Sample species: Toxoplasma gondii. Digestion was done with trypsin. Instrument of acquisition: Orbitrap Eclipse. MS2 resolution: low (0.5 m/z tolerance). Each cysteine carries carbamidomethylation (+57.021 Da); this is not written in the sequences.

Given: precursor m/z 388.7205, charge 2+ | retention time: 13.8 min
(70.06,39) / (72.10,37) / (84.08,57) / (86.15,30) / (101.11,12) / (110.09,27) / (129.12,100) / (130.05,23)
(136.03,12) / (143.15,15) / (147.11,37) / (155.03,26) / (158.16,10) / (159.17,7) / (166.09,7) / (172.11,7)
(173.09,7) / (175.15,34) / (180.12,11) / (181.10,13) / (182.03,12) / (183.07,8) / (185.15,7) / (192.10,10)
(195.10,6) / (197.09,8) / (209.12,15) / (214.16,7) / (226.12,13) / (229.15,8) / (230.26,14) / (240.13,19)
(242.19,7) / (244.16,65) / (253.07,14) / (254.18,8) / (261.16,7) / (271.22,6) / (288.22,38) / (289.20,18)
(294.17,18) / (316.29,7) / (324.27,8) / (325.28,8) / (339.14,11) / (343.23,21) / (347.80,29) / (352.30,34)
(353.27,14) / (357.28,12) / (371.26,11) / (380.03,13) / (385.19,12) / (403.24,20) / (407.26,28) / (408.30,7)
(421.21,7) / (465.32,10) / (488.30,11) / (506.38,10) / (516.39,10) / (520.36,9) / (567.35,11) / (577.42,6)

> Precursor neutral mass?
From (m/z − 1.00728) × 2 we get 775.426 Da.

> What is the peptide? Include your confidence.
QAAVLM(+15.99)K (99%)

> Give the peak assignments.
imm. V at 72.10; imm. L/I at 86.15; a1 at 101.11; y1-H2O at 129.12; y1 at 147.11; a2 at 172.11; b3-H2O at 253.07; b3 at 271.22; y2 at 294.17; b4-H2O at 352.30; prec-H2O++ at 380.03; y3 at 407.26; y3 13C at 408.30; b5-H2O at 465.32; y4 at 506.38; y5 at 577.42